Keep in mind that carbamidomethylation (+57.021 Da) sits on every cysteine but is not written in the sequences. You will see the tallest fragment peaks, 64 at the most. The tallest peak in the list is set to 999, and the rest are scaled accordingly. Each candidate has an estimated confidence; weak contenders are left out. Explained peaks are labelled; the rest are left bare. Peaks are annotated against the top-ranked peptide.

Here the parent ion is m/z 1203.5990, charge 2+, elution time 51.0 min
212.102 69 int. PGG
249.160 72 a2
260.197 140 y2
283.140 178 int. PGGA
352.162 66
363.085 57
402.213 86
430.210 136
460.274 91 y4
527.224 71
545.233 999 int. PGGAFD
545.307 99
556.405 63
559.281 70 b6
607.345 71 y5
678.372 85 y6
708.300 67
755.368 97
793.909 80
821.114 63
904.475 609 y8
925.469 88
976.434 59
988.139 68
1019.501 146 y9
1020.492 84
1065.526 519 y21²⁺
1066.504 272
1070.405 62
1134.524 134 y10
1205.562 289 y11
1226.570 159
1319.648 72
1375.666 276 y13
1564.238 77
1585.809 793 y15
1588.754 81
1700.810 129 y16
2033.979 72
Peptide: IYPGGAFDPLGLADDPEAFAELK
Assignment confidence: 99%
Other contenders: n/a
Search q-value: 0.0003; Observed mass: 2405.183 Da

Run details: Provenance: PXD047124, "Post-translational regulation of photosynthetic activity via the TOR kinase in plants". Derived from Nicotiana benthamiana. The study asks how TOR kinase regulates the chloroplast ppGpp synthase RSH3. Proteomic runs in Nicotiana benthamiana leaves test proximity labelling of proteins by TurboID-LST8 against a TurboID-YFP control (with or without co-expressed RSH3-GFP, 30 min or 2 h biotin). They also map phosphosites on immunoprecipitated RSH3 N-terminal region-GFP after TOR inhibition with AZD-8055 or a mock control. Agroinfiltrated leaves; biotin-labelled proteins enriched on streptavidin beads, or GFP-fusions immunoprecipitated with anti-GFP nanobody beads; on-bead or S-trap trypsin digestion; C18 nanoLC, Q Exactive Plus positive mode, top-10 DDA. Proteins were proteolysed with trypsin. Peptide fragmentation: HCD.